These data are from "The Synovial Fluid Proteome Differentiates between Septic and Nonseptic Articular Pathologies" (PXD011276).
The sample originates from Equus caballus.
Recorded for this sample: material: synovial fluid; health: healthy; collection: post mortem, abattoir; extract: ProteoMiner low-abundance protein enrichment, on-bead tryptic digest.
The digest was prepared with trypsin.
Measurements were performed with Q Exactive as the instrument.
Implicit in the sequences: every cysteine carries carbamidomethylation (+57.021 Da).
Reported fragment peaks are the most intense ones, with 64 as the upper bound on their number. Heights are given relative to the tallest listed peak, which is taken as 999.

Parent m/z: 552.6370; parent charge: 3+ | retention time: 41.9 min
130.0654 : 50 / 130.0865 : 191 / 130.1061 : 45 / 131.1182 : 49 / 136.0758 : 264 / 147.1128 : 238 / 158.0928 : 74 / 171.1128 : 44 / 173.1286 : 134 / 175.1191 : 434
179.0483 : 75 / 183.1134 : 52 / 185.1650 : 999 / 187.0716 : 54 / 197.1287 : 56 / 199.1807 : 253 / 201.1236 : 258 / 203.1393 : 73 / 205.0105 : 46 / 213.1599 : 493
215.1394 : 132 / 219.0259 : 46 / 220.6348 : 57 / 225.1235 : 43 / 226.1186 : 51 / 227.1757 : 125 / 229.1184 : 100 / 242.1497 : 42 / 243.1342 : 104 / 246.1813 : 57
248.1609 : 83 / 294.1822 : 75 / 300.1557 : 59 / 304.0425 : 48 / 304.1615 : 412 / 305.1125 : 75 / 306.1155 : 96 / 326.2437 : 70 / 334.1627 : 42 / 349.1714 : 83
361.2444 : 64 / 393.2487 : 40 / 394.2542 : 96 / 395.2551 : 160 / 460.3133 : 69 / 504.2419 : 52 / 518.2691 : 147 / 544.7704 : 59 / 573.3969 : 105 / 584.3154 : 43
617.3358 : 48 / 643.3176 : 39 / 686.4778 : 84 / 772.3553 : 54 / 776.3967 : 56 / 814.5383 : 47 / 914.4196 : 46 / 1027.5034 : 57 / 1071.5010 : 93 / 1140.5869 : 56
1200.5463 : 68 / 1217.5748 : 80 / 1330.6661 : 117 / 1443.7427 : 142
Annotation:
175.1191	y1 +R
304.1615	y2 +E
504.2419	y4 +AE
544.7704	y9^2
1217.5748	y10 +E
1330.6661	y11 +L
1443.7427	y12 +I
213.1599	b2 +LV
326.2437	b3 +I
158.0928	y1-17
643.3176	y5-17
772.3553	y6-17
1071.5010	y9-17
1200.5463	y10-17
185.1650	a2
187.0716	EG internal
199.1807	IL-28 internal
215.1394	LE-28 internal
225.1235	LE-18 internal
227.1757	IL internal
243.1342	LE internal
300.1557	LEG internal
Matches: {"LVILEGELERAEER": "high"}
PTMs: none
Calculated mass: 1654.8890 Da
Precursor mass error: +0.1 ppm
Residues whose order the peaks leave open: L1-V2, G6-R10, A11-E12